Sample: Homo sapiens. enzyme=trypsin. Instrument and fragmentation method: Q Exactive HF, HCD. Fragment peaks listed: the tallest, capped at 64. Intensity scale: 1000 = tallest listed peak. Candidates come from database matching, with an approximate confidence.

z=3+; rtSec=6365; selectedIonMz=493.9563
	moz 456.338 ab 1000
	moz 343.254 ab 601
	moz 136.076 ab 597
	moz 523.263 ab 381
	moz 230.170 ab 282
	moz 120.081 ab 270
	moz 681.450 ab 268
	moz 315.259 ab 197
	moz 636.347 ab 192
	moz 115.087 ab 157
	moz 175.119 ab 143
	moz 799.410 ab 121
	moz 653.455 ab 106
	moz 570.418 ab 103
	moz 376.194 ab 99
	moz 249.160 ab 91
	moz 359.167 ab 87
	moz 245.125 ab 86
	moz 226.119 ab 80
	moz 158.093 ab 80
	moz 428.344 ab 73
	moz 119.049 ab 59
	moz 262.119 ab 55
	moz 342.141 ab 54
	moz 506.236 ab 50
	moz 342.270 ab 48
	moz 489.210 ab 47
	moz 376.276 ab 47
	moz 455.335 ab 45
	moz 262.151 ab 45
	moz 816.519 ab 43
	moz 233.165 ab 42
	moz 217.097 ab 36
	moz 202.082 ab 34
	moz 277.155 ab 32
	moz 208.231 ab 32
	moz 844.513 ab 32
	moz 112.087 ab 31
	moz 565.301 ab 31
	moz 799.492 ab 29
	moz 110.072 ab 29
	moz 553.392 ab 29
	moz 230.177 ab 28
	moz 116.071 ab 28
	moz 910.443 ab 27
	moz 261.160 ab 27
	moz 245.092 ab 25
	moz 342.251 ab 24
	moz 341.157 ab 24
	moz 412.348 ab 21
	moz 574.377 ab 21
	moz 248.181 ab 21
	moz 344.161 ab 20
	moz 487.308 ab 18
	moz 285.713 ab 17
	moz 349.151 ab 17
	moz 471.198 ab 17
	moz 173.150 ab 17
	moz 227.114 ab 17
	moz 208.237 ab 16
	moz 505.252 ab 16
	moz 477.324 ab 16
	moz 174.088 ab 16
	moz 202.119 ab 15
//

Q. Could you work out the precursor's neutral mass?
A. The neutral mass is 1478.847 Da, from (m/z − 1.00728) × 3.

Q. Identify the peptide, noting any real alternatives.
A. [TMT6plex]-ILPQYIFNSR, 0.99

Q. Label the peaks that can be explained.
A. 112.087 = R-NH3 immonium, 120.081 = F immonium, 136.076 = Y immonium, 158.093 = y1-NH3, 174.088 = internal NS-CO, 175.119 = y1, 202.082 = internal NS, 226.119 = internal PQ, 230.170 = cleaved tag, 233.165 = internal IF-CO, 245.125 = y2-NH3, 249.160 = internal YI-CO, 261.160 = internal IF, 262.119 = internal FN, 262.151 = y2, 277.155 = internal YI, 315.259 = a1, 343.254 = b1, 349.151 = internal FNS, 359.167 = y3-NH3, 376.194 = y3, 428.344 = a2, 456.338 = b2, 505.252 = y4-H2O, 506.236 = y4-NH3, 523.263 = y4, 553.392 = b3, 636.347 = y5, 653.455 = a4, 681.450 = b4, 799.410 = y6, 816.519 = a5, 844.513 = b5, 910.443 = y7-NH3

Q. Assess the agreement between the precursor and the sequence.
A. The calculated m/z is 493.9556, so the error is +1.5 ppm.

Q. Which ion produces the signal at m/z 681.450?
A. m/z 681.450 is b4: the first 4 residues (ILPQ), charge 1+.

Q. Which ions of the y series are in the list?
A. y1, y2, y3, y4, y5 and y6.

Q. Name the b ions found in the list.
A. b1, b2, b3, b4 and b5.